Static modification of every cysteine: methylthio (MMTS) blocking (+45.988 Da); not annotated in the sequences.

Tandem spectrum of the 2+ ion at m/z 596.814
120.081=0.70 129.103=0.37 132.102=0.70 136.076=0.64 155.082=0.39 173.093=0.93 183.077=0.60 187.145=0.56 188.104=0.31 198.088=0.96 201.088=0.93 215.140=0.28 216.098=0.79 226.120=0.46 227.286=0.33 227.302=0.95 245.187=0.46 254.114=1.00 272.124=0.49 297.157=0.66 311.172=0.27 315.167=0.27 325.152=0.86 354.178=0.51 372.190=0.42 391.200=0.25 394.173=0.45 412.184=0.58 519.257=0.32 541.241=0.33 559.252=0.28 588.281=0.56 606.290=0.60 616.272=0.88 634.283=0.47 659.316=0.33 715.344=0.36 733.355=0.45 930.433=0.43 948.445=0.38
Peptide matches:
1) EAAASFGVNTIL [99%]
Modified residues: none | Formula: C53H85N13O18 | Theoretical neutral mass: 1191.6136 Da | Explained intensity: 72% | Bond coverage: 6 of 11 | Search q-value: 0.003 | Neutral mass: 1191.613 Da | Specificity: one end was not made by the enzyme | Order not shown by the fragments: E1-A2, A4-G7, N9-T10
Peak assignments: immonium F = 120.08; y1 = 132.10; a2 = 173.09; b2-H2O = 183.08; int(TI-CO) = 187.15; int(NT-CO) = 188.10; int(NT-H2O) = 198.09; b2 = 201.09; int(TI) = 215.14; int(NT) = 216.10; y2 = 245.19; b3-H2O = 254.11; b3 = 272.12; int(VNT-H2O) = 297.16; int(VNT) = 315.17; b4-H2O = 325.15; int(GVNT) = 372.19; int(SFGV) = 391.20; b5-H2O = 412.18; b6-H2O = 559.25; a7 = 606.29; b7-H2O = 616.27; b7 = 634.28; b8-H2O = 715.34; b8 = 733.36; b10-H2O = 930.43; b10 = 948.45

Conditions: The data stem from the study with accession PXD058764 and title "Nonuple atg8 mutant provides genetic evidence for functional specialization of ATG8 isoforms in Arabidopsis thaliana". The origin of the sample is Arabidopsis thaliana. Conditions of this sample: strain: Col-0; material: seedlings, 7-day-old; extract: streptavidin pull-down of biotinylated proteins, on-bead trypsin digest. Digestion was done with trypsin. Data were collected with HCD fragmentation on Orbitrap Exploris 480.